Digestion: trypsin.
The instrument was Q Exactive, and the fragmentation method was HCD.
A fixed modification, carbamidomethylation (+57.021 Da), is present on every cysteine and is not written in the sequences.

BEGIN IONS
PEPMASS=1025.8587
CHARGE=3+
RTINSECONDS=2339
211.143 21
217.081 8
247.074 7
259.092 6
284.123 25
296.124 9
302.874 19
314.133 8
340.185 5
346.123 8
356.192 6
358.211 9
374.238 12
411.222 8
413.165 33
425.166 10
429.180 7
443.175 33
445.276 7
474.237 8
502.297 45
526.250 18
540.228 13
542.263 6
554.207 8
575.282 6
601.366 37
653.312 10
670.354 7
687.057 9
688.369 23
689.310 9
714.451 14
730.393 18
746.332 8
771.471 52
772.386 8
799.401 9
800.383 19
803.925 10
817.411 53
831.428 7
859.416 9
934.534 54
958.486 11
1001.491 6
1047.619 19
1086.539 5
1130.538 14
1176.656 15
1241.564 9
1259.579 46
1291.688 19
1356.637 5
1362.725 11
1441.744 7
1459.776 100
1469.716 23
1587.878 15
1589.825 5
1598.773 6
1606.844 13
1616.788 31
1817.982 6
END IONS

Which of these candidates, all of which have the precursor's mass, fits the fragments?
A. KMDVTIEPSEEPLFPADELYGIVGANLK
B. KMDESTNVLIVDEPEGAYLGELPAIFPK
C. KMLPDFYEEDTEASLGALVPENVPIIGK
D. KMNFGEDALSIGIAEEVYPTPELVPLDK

A, peptide KMDVTIEPSEEPLFPADELYGIVGANLK. Matched b and y fragment ions: 25 for A, 1 for B, 0 for C and 0 for D.

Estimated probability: 99%
What each peak is:
374.238  y3
445.276  y4
502.297  y5
601.366  y6
714.451  y7
771.471  y8
934.534  y9
1047.619  y10
1176.656  y11
1291.688  y12
1362.725  y13
1459.776  y14
730.393  y14 2+
1606.844  y15
803.925  y15 2+
474.237  b4
575.282  b5
688.369  b6
817.411  b7
1001.491  b9
1130.538  b10
1259.579  b11
1356.637  b12
1469.716  b13
1616.788  b14
1589.825  y15-NH3
670.354  b6-H2O
799.401  b7-H2O
800.383  b7-NH3
1241.564  b11-H2O
1598.773  b14-H2O
211.143  int. PL
217.081  int. SE
247.074  int. MD
259.092  int. EE
284.123  int. PAD
296.124  int. EPS-H2O
314.133  int. EPS
340.185  int. IEP
346.123  int. SEE
356.192  int. GANL
358.211  int. PLF
413.165  int. PADE
443.175  int. EPSE
526.250  int. PADEL
540.228  int. PSEEP
653.312  int. PSEEPL
689.310  int. PADELY